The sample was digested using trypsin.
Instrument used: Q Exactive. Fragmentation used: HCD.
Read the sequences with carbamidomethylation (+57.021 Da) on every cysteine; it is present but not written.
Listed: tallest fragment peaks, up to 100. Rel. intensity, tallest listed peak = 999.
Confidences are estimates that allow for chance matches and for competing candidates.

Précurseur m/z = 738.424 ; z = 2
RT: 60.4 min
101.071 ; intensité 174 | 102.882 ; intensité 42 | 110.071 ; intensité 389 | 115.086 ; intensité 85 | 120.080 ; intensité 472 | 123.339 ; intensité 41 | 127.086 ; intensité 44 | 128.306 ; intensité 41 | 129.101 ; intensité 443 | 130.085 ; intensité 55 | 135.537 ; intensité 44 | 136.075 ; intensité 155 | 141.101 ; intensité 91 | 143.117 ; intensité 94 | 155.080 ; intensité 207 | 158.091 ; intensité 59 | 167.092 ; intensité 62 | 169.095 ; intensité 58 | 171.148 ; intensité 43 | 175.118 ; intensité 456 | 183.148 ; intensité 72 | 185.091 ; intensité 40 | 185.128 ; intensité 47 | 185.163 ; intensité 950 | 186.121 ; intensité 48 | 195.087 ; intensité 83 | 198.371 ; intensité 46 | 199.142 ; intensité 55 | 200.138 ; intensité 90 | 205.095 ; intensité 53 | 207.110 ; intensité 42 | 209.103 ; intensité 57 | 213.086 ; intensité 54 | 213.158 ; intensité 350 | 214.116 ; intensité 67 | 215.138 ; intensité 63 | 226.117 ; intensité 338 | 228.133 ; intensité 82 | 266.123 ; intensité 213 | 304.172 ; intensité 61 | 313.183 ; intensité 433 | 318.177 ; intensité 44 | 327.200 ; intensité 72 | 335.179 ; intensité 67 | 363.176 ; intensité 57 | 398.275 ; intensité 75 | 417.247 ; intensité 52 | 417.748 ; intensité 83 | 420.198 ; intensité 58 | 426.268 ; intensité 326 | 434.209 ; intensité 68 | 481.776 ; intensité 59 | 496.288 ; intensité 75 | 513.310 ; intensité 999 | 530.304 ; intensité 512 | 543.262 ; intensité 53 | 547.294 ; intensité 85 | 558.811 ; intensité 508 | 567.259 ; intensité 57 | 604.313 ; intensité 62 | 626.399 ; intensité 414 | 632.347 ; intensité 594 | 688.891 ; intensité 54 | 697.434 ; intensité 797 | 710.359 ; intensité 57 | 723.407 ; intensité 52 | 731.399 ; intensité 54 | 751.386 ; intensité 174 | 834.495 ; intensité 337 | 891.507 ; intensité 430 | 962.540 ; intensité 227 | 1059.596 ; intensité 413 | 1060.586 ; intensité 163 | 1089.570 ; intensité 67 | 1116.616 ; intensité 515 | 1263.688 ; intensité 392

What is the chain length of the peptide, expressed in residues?
14 amino acid residues.

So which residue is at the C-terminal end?
R (arginine).

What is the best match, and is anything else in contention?
1) VIFGPAGHALPQLR: 0.99

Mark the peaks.
175.12 is y1 +R | 513.31 is y4 +PQL | 626.40 is y5 +L | 697.43 is y6 +A | 834.50 is y7 +H | 417.75 is y7(2+) | 891.51 is y8 +G | 962.54 is y9 +A | 481.78 is y9(2+) | 1059.60 is y10 +P | 530.30 is y10(2+) | 1116.62 is y11 +G | 558.81 is y11(2+) | 1263.69 is y12 +F | 632.35 is y12(2+) | 688.89 is y13(2+) +I | 213.16 is b2 +VI | 417.25 is b4 +FG | 1060.59 is b11 | 158.09 is y1-NH3 | 496.29 is b5-H2O | 185.16 is a2 | 127.09 is int(GP-CO) | 141.10 is int(PA-CO) | 155.08 is int(GP) | 167.09 is int(GH-CO) | 169.10 is int(PA) | 185.13 is int(AL) | 195.09 is int(GH) | 205.10 is int(FG) | 209.10 is int(HA) | 226.12 is int(PQ) | 266.12 is int(AGH) | 318.18 is int(IFG) | 363.18 is int(PAGH) | 434.21 is int(PAGHA) | 547.29 is int(PAGHAL) | 101.07 is immonium Q | 110.07 is immonium H | 120.08 is immonium F

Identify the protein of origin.
Cytochrome bc1 complex Rieske iron-sulfur subunit (qcrA, Q9X807), residues 313 to 326.